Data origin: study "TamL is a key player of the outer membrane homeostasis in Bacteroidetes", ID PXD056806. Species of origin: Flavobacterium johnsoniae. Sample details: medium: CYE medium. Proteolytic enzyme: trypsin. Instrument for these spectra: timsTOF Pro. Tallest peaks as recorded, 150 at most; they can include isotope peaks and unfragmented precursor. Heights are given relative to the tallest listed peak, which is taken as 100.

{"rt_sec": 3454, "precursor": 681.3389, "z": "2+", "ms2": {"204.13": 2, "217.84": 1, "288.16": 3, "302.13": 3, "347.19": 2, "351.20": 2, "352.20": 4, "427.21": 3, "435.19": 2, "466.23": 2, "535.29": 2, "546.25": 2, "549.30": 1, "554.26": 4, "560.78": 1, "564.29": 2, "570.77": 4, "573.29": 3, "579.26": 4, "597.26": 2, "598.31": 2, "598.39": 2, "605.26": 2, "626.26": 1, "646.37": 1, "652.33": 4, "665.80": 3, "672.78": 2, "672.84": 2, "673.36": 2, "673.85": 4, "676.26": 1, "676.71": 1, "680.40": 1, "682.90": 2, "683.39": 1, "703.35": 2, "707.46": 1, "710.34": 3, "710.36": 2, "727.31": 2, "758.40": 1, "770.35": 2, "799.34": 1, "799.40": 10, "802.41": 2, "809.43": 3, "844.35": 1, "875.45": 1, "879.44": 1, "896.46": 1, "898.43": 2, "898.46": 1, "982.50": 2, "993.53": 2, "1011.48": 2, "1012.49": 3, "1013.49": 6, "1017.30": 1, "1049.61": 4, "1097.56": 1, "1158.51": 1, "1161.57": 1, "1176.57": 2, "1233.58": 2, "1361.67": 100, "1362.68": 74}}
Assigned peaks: 204.13 -> y2 +GK | 351.20 -> y3 +F | 466.23 -> y4 +D | 652.33 -> y6 +VS | 799.40 -> y7 +F | 898.46 -> y8 +V | 1013.49 -> y9 +D | 1176.57 -> y10 +Y | 1233.58 -> y11 +G | 710.34 -> b6 | 809.43 -> b7 +V | 896.46 -> b8 +S | 1011.48 -> b9 +D | 546.25 -> b5-17 | 879.44 -> b8-17 | 570.77 -> b10-18(2+) | 672.84 -> prec-17(2+) | 1361.67 -> prec | 1362.68 -> prec 13C
Call: KGYDVFVSDFGK 99%
Elemental formula: C64H92N14O19
Theoretical neutral mass: 1360.6663 Da
Mass error: -2.3 ppm
Explained intensity: 71%
Cleavages seen: 10 of 11
Organism: Flavobacterium johnsoniae
Neutral mass: 1360.663 Da